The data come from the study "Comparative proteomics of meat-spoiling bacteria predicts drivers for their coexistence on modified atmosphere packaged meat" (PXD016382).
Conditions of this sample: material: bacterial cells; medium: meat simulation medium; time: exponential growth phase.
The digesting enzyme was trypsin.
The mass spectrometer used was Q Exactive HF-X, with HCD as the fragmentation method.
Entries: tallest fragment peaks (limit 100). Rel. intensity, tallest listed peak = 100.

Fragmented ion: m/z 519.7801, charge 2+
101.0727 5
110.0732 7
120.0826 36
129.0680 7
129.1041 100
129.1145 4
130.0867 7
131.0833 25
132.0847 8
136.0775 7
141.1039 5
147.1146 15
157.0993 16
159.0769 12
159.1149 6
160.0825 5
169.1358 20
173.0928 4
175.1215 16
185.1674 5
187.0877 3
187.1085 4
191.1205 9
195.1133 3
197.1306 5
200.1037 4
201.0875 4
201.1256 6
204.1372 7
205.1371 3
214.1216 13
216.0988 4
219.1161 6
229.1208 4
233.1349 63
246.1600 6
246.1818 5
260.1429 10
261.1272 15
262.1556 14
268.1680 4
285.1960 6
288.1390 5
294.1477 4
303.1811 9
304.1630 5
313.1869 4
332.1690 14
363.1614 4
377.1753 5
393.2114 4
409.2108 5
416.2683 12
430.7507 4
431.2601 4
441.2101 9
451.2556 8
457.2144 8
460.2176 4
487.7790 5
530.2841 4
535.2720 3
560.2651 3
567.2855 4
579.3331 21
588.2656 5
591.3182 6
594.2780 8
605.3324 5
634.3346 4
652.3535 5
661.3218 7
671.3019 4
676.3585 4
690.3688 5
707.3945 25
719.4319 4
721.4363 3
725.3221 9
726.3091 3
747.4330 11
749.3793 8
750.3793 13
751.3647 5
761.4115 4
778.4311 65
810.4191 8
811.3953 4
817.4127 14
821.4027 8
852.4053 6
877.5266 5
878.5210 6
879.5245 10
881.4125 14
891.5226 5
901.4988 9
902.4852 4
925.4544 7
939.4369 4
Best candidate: M[+15.9949]IAQYAVAR
How sure: 99%
Calculated mass: 1037.5328 Da | Precursor error: +12.4 ppm | Matched intensity: 29% | Bond coverage: 7 of 8 | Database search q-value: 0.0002 | Neutral mass: 1037.546 Da | Order taken from the database: A6-V7
Annotated peaks: imm(Q) at 101.07 | imm(R) at 129.11 | imm(Y) at 136.08 | y1 at 175.12 | b2-CH4SO at 197.13 | a2 at 233.13 | y2 at 246.16 | b2 at 261.13 | b3-CH4SO at 268.17 | b3 at 332.17 | y4 at 416.27 | precursor-CH4SO(2+) at 487.78 | y5 at 579.33 | y6-NH3 at 690.37 | y6 at 707.39 | y7-NH3 at 761.41 | y7 at 778.43 | y8 at 891.52